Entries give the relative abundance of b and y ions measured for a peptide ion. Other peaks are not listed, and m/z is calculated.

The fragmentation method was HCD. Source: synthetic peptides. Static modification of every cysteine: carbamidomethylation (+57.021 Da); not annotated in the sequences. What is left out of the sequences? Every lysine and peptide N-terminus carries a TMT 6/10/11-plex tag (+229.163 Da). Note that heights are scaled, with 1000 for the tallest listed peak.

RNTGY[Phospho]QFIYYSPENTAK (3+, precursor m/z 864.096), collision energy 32
376.276; 230 "y1"
386.271; 30 "b1"
444.753; 400 "y6 2+"
447.313; 270 "y2"
451.210; 60 "b5 2+"
488.269; 120 "y7 2+"
515.239; 360 "b6 2+"
548.361; 180 "y3"
588.774; 1000 "b7 2+"
601.362; 10 "b3"
645.316; 920 "b8 2+"
662.403; 270 "y4"
726.847; 610 "b9 2+"
791.446; 110 "y5"
808.379; 150 "b10 2+"
851.895; 110 "b11 2+"
888.499; 700 "y6"
900.421; 10 "b12 2+"
901.413; 20 "b5"
964.943; 10 "b13 2+"
975.531; 320 "y7"
1029.472; 30 "b6"
1138.594; 140 "y8"
1176.540; 70 "b7"
1289.624; 90 "b8"
1301.657; 100 "y9"
1414.742; 10 "y10"
1452.687; 60 "b9"
1615.751; 30 "b10"
1702.783; 10 "b11"

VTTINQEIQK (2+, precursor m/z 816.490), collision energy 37
329.239; 1000 "b1"
376.276; 890 "y1"
430.286; 610 "b2"
504.334; 870 "y2"
531.334; 950 "b3"
617.418; 600 "y3"
644.418; 510 "b4"
746.461; 310 "y4"
758.461; 410 "b5"
874.520; 250 "y5"
886.520; 330 "b6"
988.562; 560 "y6"
1015.562; 690 "b7"
1101.646; 220 "y7"
1128.646; 280 "b8"
1202.694; 160 "y8"
1256.705; 110 "b9"
1303.742; 370 "y9"

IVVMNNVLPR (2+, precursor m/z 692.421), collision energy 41
175.119; 370 "y1"
272.172; 650 "y2"
343.254; 1000 "b1"
385.256; 180 "y3"
442.323; 770 "b2"
484.324; 120 "y4"
541.391; 940 "b3"
598.367; 120 "y5"
672.432; 540 "b4"
712.410; 120 "y6"
786.474; 680 "b5"
843.451; 280 "y7"
900.517; 880 "b6"
942.519; 390 "y8"
999.586; 210 "b7"
1041.587; 730 "y9"
1112.670; 40 "b8"

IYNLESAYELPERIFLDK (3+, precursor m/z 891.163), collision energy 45
343.254; 850 "b1"
376.276; 1000 "y1"
491.303; 190 "y2"
506.318; 420 "b2"
510.824; 20 "y6 2+"
575.345; 50 "y7 2+"
604.387; 190 "y3"
620.361; 780 "b3"
623.871; 30 "y8 2+"
680.414; 80 "y9 2+"
733.445; 370 "b4"
751.455; 280 "y4"
862.487; 370 "b5"
864.539; 150 "y5"
904.475; 40 "b13 2+"
905.501; 20 "y13 2+"
949.519; 310 "b6"
1020.556; 290 "b7"
1183.620; 100 "b8"
1246.736; 60 "y8"
1312.662; 110 "b9"
1359.820; 50 "y9"
1651.926; 20 "y11"

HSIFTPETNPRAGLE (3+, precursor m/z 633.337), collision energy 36
148.060; 190 "y1"
184.118; 20 "b1 2+"
227.634; 130 "b2 2+"
261.145; 30 "y2"
284.176; 170 "b3 2+"
321.682; 30 "y6 2+"
357.710; 120 "b4 2+"
367.229; 390 "b1"
389.203; 10 "y4"
408.234; 40 "b5 2+"
454.261; 980 "b2"
456.761; 20 "b6 2+"
542.275; 210 "y10 2+"
545.304; 40 "y5"
567.345; 1000 "b3"
642.357; 720 "y6"
714.414; 490 "b4"
756.400; 250 "y7"
815.461; 220 "b5"
857.448; 570 "y8"
986.490; 210 "y9"
1041.557; 30 "b7"
1083.543; 590 "y10"
1184.591; 30 "y11"

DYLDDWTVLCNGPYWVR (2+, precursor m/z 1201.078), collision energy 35
175.119; 275 "y1"
274.187; 75 "y2"
345.197; 750 "b1"
460.267; 75 "y3"
508.260; 425 "b2"
621.345; 250 "b3"
720.383; 75 "y5"
736.371; 650 "b4"
777.404; 225 "y6"
833.396; 25 "y13 2+"
851.398; 1000 "b5"
891.447; 100 "y7"
1037.478; 175 "b6"
1051.478; 200 "y8"
1138.525; 200 "b7"
1164.562; 275 "y9"
1237.594; 175 "b8"
1263.630; 150 "y10"
1350.678; 125 "b9"
1364.678; 175 "y11"
1510.708; 25 "b10"
1550.757; 425 "y12"
1665.784; 200 "y13"
1780.811; 100 "y14"
1893.895; 50 "y15"